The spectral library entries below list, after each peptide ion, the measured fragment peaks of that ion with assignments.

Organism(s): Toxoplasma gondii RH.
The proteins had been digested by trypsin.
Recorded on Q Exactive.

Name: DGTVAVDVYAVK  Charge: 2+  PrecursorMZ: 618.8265
129.103	7	y1-H2O
130.086	4	y1-NH3
136.075	3	imm Y
143.118	10	int. VA-CO
147.112	10	y1
155.118	11	?
171.113	5	int. VA
173.055	5	b2
173.128	11	int. TV-CO
183.113	9	int. TV-H2O
201.123	4	int. TV
210.087	4	?
228.098	29	?
246.108	16	a3
246.181	8	y2
256.092	73	b3-H2O
274.103	49	b3
286.140	5	int. AVD
300.120	4	?
309.154	5	?
317.219	18	y3
327.131	4	?
327.166	23	?
355.160	29	b4-H2O
385.206	9	int. VAVD
426.199	16	b5-H2O
444.210	9	b5
449.201	12	int. DVYA
480.279	17	y4
548.275	21	?
579.349	14	y5
694.375	33	y6
718.370	11	?
793.442	45	y7
864.481	100	y8
963.550	26	y9
P(correct): 0.99

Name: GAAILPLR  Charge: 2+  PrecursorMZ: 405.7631
101.071	27	a2
129.066	38	b2
131.118	3	?
155.082	21	?
157.133	30	int. AI-CO
175.119	31	y1
183.149	4	int. LP-CO
185.128	17	int. AI
199.180	3	?
200.085	4	?
200.103	46	b3
211.143	5	int. LP
242.149	3	?
285.192	14	a4
313.187	13	b4
368.227	14	y3-NH3
385.255	66	y3
498.340	100	y4
536.319	9	?
611.422	39	y5
682.459	32	y6
P(correct): 0.99

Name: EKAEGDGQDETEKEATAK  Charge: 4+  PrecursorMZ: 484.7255
101.071	6	imm Q
102.055	20	a1
127.050	9	?
129.066	7	?
129.102	53	y1-H2O
130.050	5	?
130.086	13	y1-NH3
147.113	22	y1
169.061	9	?
173.056	12	int. GD
173.092	5	int. AT
186.087	10	int. GQ
201.087	6	int. AE
206.613	5	?
217.082	14	int. DE-CO
218.149	14	y2
220.611	5	b4-H2O++
222.124	8	?
229.093	5	?
240.135	29	b2-H2O
245.076	8	int. DE
274.626	9	?
293.161	18	y8+++
297.156	6	?
297.629	6	?
303.137	7	?
311.171	25	b3-H2O
319.199	9	y3
329.181	5	b3
340.128	7	?
351.165	7	?
379.704	7	y7-H2O++
390.235	11	y4
408.186	5	b8++
422.203	9	?
424.859	8	?
430.229	6	y8-H2O++
430.532	12	?
439.235	30	y8++
440.213	22	b4-H2O
479.225	10	?
494.751	25	y9-H2O++
497.237	11	b5-H2O
503.756	22	y9++
519.276	14	y5
552.264	14	y10-H2O++
561.270	100	y10++
607.783	7	?
612.260	11	b6-H2O
616.293	7	y11-H2O++
616.786	40	y11-NH3++
625.297	8	y11++
636.291	21	?
645.298	14	y12-NH3++
647.373	13	y6
653.809	27	y12++
668.299	17	?
686.309	16	?
693.800	10	?
704.319	7	?
722.314	6	?
776.418	9	y7
877.463	10	y8
878.455	5	?
P(correct): 0.99

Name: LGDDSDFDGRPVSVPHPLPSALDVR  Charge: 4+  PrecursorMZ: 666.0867
110.072	7	imm H
143.118	14	a2
166.062	5	?
171.113	25	b2
175.119	7	y1
183.149	14	int. PL-CO
201.123	3	int. LD-CO
207.124	14	int. PH-CO
210.025	4	?
211.144	10	int. PL
229.118	3	int. LD
235.119	17	int. PH
274.187	100	y2
286.140	10	b3
379.213	13	y7++
401.167	6	b4
445.254	3	int. PHPL
484.237	5	int. PSALD
484.286	4	y9++
520.801	3	?
599.676	8	y17+++
601.336	9	y11++
648.311	3	?
687.039	7	y19+++
694.383	4	y13++
705.324	3	?
725.387	4	y20+++
748.838	3	?
753.381	3	?
754.394	10	y21+++
757.419	71	y7
762.417	6	?
762.819	5	?
763.336	3	?
777.349	7	?
791.349	13	?
792.330	4	?
792.734	10	y22+++
830.454	3	?
831.076	18	y23+++
839.877	5	?
844.080	3	?
848.389	3	?
850.084	48	y24+++
853.908	3	?
867.908	5	?
870.500	5	y8
882.416	8	?
893.462	4	?
896.417	11	b17++
967.556	45	y9
994.487	4	?
995.001	4	?
1052.006	5	?
1060.509	3	?
1104.611	3	y10
1109.527	7	?
1138.033	19	?
1175.522	3	?
1290.558	5	?
1319.574	3	?
1347.578	10	?
1581.703	4	?
1582.680	3	?
P(correct): 0.99

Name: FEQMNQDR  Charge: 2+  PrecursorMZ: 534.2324
101.071	37	imm Q
102.055	23	imm E
104.054	9	imm M
110.071	26	?
112.087	10	imm R-NH3
115.087	27	?
120.081	100	imm F
129.102	58	?
130.086	11	?
132.077	8	?
136.076	24	?
147.113	22	?
175.119	58	y1
187.108	19	?
215.104	8	?
226.119	32	?
227.103	11	?
239.093	10	?
240.097	11	?
240.134	8	?
243.109	23	?
249.124	67	a2
258.144	9	?
262.680	10	?
277.118	24	b2
290.145	10	y2
298.202	9	?
360.706	9	?
371.679	23	?
380.194	100	?
387.168	29	b3-H2O
405.175	10	b3
463.233	12	?
529.268	9	?
532.248	40	y4
561.246	22	?
613.308	10	?
623.384	9	?
630.289	38	?
640.805	24	?
645.301	20	?
663.284	41	y5
698.321	34	?
720.400	21	?
742.344	10	?
759.375	49	?
774.318	30	y6-NH3
785.327	11	?
791.344	77	y6
823.367	9	?
873.423	10	?
920.383	20	y7
P(correct): 0.99

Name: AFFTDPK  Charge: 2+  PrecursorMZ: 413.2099
120.081	98	imm F
129.102	19	y1-H2O
147.113	15	y1
191.118	55	a2
219.112	14	b2
226.154	14	y2-H2O
244.165	100	y2
295.145	5	int. FF
346.139	6	?
460.240	5	y4
607.309	22	y5
P(correct): 0.99